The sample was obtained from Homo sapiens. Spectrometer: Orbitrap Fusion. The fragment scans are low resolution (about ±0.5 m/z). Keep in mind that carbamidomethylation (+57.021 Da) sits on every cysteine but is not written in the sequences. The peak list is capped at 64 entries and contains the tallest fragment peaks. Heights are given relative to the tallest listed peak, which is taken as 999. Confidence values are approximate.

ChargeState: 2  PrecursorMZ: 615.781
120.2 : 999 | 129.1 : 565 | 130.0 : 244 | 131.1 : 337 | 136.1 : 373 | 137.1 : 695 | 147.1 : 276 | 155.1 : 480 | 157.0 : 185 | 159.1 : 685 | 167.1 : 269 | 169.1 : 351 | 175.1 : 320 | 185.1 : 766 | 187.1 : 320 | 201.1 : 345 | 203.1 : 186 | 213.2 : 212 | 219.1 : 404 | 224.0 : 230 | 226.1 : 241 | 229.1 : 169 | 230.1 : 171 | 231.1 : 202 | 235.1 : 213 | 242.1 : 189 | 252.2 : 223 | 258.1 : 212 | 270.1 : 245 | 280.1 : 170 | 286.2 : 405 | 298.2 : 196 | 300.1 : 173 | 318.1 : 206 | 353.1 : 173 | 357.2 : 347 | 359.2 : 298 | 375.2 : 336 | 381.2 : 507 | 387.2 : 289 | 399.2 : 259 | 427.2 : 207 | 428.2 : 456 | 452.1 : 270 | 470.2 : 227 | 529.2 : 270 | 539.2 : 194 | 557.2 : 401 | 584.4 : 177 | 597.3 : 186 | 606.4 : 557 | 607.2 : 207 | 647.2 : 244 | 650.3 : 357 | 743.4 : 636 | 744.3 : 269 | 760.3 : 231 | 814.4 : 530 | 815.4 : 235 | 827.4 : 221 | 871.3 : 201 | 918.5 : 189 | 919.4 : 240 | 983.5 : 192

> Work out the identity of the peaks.
  155.1 y1
  286.2 y2
  357.2 y3
  428.2 y4
  557.2 y5
  743.4 y6
  814.4 y7
  187.1 b2
  137.1 y1-18
  169.1 b2-18
  270.1 b3-18
  470.2 b5-18
  606.4 precursor-18^2
  744.3 y6 13C
  815.4 y7 13C

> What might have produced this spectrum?
EGTEAWEAAMK[Label:13C(6)15N(2)] - 99%

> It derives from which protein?
Cytoplasmic dynein 1 heavy chain 1 (DYNC1H1, Q14204), residues 541 to 551.

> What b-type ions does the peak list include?
b2.

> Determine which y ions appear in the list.
y1, y2, y3, y4, y5, y6 and y7.